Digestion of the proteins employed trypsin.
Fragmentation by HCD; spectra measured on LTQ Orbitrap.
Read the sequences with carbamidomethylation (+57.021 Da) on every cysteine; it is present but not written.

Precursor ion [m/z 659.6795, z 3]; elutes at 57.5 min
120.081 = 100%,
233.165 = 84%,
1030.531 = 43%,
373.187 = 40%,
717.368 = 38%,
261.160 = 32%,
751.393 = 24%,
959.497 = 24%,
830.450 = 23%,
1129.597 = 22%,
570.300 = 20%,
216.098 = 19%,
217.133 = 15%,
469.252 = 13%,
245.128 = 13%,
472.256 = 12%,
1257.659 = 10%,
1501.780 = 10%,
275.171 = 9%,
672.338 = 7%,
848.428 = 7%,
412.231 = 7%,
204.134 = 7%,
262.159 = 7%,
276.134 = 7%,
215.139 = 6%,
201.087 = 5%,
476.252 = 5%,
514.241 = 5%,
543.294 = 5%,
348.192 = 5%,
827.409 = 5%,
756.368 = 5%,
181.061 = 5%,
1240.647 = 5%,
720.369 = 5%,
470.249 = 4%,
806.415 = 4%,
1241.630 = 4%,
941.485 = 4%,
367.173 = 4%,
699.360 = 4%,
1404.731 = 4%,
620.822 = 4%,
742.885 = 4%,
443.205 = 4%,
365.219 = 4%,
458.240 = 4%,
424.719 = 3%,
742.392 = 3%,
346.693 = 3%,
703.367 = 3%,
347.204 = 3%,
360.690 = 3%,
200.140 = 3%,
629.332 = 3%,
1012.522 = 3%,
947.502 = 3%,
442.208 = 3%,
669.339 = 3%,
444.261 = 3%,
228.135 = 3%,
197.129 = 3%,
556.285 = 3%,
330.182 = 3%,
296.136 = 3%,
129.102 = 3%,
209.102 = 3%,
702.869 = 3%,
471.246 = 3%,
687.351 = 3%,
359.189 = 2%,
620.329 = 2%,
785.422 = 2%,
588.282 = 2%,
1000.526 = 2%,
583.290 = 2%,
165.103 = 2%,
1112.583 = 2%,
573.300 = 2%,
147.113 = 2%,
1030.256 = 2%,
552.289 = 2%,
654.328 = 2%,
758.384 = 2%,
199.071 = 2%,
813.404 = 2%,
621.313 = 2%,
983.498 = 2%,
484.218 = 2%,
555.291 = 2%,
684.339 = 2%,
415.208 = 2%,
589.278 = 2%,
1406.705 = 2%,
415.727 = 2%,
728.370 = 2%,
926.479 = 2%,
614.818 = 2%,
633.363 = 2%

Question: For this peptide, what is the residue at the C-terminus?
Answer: K, lysine.

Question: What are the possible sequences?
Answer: FLSQPFQVAEIFTGHAGK, high

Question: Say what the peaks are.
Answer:
147.113 → y1
204.134 → y2
275.171 → y3
412.231 → y4
469.252 → y5
570.300 → y6
717.368 → y7
359.189 → y7 2+
830.450 → y8
415.727 → y8 2+
959.497 → y9
1030.531 → y10
1129.597 → y11
1257.659 → y12
629.332 → y12 2+
1404.731 → y13
702.869 → y13 2+
1501.780 → y14
751.393 → y14 2+
261.160 → b2
348.192 → b3
476.252 → b4
573.300 → b5
720.369 → b6
848.428 → b7
947.502 → b8
129.102 → y1-H2O
552.289 → y6-H2O
699.360 → y7-H2O
941.485 → y9-H2O
471.246 → y9-H2O 2+
1012.522 → y10-H2O
1112.583 → y11-NH3
1240.647 → y12-NH3
620.329 → y12-H2O 2+
620.822 → y12-NH3 2+
742.392 → y14-H2O 2+
742.885 → y14-NH3 2+
806.415 → y15-H2O 2+
330.182 → b3-H2O
458.240 → b4-H2O
555.291 → b5-H2O
556.285 → b5-NH3
1000.526 → b9-H2O
233.165 → a2
200.140 → int. QV-CO
201.087 → int. AE
209.102 → int. HA
216.098 → int. SQ
217.133 → int. PF-CO
228.135 → int. QV
245.128 → int. PF
276.134 → int. FQ
296.136 → int. TGH
367.173 → int. TGHA
373.187 → int. QPF
443.205 → int. FTGH
472.256 → int. PFQV
543.294 → int. PFQVA
672.338 → int. PFQVAE
120.081 → F immonium
703.367 → y13 2+ M+1

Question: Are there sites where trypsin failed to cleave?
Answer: The peptide contains none.

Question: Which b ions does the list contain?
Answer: b2, b3, b4, b5, b6, b7 and b8.

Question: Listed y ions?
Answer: y1, y2, y3, y4, y5, y6, y7, y8, y9, y10, y11, y12, y13 and y14.